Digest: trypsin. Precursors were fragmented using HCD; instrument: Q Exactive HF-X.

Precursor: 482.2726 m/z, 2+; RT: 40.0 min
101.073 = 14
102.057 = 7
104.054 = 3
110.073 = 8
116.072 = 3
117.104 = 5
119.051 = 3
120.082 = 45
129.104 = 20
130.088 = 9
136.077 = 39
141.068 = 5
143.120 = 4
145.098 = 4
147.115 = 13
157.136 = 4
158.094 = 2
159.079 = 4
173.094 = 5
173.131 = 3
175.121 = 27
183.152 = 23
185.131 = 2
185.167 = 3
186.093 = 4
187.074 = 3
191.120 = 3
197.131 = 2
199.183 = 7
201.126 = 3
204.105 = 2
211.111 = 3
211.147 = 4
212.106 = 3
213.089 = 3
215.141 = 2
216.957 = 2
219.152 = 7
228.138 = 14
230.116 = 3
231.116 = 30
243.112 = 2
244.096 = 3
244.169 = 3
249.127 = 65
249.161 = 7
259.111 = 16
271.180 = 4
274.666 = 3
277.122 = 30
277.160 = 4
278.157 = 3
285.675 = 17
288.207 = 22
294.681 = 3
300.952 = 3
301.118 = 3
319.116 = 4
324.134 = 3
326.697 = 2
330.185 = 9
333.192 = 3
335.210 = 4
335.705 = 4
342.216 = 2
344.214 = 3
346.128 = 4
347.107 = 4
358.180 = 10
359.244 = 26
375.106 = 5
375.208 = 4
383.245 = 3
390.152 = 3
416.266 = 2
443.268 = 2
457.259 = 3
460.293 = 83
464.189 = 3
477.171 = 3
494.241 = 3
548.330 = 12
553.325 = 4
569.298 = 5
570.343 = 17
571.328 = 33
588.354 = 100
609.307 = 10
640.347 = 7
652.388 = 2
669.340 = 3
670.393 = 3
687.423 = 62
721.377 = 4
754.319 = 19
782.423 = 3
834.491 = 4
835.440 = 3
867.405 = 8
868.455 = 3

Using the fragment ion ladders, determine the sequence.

The precursor m/z of 482.2726 at charge 2+ translates to a neutral mass of 962.531 Da.

Reading the y ions from the C-terminus, with water plus a proton (19.018) as the start:
y1 175.121: +156.103 = R
y2 288.207: +113.086 = L/I
y3 359.244: +71.037 = A
y4 460.293: +101.049 = T
y5 588.354: +128.061 = Q
y6 687.423: +99.069 = V
y7 834.491: +147.068 = F
MH+ minus the last y ion: 129.05 = E

Spectrum assigned to EFVQTALR (calc. 962.519 Da). Note that the steps do not separate L from I.

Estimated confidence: 99%
Peak labels:
immonium Q: 101.073
a1: 102.057
immonium F: 120.082
TA-CO internal: 145.098
AL-CO internal: 157.136
y1-NH3: 158.094
TA internal: 173.094
y1: 175.121
AL internal: 185.131
QT-H2O internal: 212.106
VQ internal: 228.138
QT internal: 230.116
a2: 249.127
b2-H2O: 259.111
y2-NH3: 271.180
b2: 277.122
y5-H2O 2+: 285.675
y2: 288.207
y5 2+: 294.681
y6-H2O 2+: 335.210
y6-NH3 2+: 335.705
y3-NH3: 342.216
y6 2+: 344.214
b3-H2O: 358.180
y3: 359.244
FVQ internal: 375.208
y4-NH3: 443.268
y4: 460.293
y5-H2O: 570.343
y5-NH3: 571.328
y5: 588.354
y6-NH3: 670.393
y6: 687.423
y7: 834.491